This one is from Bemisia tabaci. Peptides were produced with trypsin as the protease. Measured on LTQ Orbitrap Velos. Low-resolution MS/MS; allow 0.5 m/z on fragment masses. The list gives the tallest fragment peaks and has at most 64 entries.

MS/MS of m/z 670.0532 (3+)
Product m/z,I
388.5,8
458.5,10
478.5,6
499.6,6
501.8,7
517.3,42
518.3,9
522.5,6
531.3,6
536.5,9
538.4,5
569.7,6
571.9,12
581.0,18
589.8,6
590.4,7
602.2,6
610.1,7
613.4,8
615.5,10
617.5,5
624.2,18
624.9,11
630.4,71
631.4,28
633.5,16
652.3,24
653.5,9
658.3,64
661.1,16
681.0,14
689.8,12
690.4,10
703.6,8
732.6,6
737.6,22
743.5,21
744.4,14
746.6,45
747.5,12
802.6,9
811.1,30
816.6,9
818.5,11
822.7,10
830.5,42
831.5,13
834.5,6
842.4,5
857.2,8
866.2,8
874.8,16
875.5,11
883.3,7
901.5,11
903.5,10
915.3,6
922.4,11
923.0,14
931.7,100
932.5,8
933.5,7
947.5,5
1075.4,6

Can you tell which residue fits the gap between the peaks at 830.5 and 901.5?
Spacing 71.0 -> alanine (A), residue mass 71.0.

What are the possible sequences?
INIHGIVSVSSASLIEQIK (99%)

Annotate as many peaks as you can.
458.5 b9-H2O++ | 501.8 b10-H2O++ | 517.3 y4+ | 538.4 y10++ | 581.0 b12-H2O++ | 589.8 b12++ | 613.4 y5-NH3+ | 630.4 y5+ | 633.5 b13++ | 681.0 y13++ or b14-H2O++ | 689.8 b14++ | 737.6 y14++ or b15-H2O++ | 743.5 y6+ | 746.6 b15++ | 811.1 b16++ | 830.5 y7+ | 831.5 y7+ M+1 | 901.5 y8+ | 931.7 b18++

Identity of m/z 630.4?
At m/z 630.4: y5+, corresponding to the last 5 residues (IEQIK), charge 1+.